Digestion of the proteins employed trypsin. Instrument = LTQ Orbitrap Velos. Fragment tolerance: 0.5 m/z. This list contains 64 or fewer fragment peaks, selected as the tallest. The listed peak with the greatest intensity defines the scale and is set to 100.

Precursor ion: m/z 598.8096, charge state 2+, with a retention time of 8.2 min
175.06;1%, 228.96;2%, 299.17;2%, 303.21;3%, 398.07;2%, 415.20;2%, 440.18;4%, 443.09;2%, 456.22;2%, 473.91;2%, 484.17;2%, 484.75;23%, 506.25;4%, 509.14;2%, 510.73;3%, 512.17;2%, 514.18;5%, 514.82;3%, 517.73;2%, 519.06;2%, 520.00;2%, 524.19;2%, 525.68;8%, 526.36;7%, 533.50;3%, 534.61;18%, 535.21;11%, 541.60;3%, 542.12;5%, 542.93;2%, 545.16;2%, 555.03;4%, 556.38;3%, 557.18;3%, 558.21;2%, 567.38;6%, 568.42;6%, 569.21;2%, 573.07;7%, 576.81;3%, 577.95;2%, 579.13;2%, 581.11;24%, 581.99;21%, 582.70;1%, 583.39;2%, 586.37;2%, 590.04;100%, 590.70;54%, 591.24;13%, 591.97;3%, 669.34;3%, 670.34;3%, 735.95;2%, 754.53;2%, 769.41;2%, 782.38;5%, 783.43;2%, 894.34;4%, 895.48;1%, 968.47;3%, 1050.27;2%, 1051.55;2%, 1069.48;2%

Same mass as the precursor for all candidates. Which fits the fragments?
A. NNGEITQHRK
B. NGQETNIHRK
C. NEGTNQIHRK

The answer is A. Matched b and y fragment ions: 14 for A, 6 for B and 7 for C.

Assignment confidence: very strong
Fragment matches:
303.21  y2
440.18  y3
484.75  y8^2
590.04  parent-H2O^2
590.70  parent-NH3^2
669.34  y5
782.38  y6
783.43  y6 iso1
894.34  b8
895.48  b8 iso1
968.47  y8